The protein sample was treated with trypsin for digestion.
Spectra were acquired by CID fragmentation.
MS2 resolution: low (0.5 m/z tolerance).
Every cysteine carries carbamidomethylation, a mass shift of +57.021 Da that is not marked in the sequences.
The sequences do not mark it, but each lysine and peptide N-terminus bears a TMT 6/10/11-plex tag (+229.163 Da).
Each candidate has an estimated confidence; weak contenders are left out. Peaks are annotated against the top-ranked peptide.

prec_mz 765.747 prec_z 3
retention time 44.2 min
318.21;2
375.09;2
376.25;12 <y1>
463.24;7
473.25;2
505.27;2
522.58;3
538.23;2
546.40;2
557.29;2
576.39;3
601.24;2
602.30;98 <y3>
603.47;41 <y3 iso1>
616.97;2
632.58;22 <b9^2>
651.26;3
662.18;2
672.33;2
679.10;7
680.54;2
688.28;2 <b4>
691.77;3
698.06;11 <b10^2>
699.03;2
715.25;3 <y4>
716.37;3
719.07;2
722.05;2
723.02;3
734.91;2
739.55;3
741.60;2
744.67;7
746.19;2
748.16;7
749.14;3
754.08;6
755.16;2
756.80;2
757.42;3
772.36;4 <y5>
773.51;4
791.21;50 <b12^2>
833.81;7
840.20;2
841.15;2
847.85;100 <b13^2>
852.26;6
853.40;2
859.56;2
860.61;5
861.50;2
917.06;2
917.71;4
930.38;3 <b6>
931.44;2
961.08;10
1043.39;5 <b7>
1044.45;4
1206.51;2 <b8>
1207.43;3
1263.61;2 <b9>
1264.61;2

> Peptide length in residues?
Peptide length = 16 residues.

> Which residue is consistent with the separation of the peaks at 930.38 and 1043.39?
Delta = 113.01; match: leucine or isoleucine (L/I) (residue mass 113.08).

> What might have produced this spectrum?
TDIELEIYGMEGIPEK
Match probability: 99%